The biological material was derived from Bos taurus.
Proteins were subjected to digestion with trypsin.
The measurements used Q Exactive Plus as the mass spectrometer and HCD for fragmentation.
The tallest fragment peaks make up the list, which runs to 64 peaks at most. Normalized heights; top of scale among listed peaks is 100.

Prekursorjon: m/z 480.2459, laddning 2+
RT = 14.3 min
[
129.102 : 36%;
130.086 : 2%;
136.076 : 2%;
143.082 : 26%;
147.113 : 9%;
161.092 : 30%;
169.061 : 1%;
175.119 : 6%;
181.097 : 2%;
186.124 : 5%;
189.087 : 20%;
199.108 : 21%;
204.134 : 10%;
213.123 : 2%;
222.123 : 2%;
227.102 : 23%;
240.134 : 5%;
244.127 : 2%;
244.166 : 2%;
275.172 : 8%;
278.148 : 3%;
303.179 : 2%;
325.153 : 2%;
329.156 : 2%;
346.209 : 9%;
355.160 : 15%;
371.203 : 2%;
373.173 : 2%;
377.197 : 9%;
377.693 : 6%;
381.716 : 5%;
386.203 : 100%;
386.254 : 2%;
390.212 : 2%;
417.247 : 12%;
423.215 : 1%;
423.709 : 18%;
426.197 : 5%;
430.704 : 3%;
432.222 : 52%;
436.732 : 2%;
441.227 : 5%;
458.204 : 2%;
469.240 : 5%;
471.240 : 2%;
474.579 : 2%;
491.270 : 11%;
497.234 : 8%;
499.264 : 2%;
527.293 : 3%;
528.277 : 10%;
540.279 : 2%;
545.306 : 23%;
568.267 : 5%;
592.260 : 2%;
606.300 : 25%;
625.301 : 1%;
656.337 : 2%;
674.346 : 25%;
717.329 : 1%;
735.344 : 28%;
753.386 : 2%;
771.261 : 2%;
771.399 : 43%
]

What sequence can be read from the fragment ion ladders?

Precursor m/z 480.2459 at 2+ works out to 958.477 Da neutral mass.

y ladder from the C-terminus, baseline water + proton = 19.018:
y1 147.113: +128.095 = K
y2 204.134: +57.021 = G
y3 275.172: +71.038 = A
y4 346.209: +71.037 = A
y5 417.247: +71.038 = A
y6 545.306: +128.059 = Q
y7 674.346: +129.040 = E
y8 771.399: +97.053 = P
Subtracting the last y ion from MH+: 188.09 = a gap that fits S + T (order open)

Together the steps give {188.09}PEQAAAGK, with each open stretch written as its mass.

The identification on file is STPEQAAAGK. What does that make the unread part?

188.09 = ST (calculated 188.080)
The whole peptide comes to 958.472 Da, against 958.477 measured.

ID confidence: confident, 99%
Peak identities: 386.20 -> y(8)++, 771.40 -> y(8)+, 129.10 -> y(1)-H2O+, 161.09 -> a(2)+, 143.08 -> internal AA, 674.35 -> y(7)+, 227.10 -> internal PE, 545.31 -> y(6)+, 199.11 -> internal TP, 189.09 -> b(2)+, 355.16 -> internal PEQ, 417.25 -> y(5)+, 528.28 -> y(6)-NH3+, 204.13 -> y(2)+, 346.21 -> y(4)+, 377.20 -> y(8)-H2O++, 147.11 -> y(1)+, 275.17 -> y(3)+, 497.23 -> internal PEQAA, 377.69 -> y(8)-NH3++, 426.20 -> internal PEQA, 186.12 -> y(2)-H2O+, 656.34 -> y(7)-H2O+, 181.10 -> internal TP-H2O, 753.39 -> y(8)-H2O+, 471.24 -> precursor-H2O++, 130.09 -> y(1)-NH3+, 436.73 -> y(9)++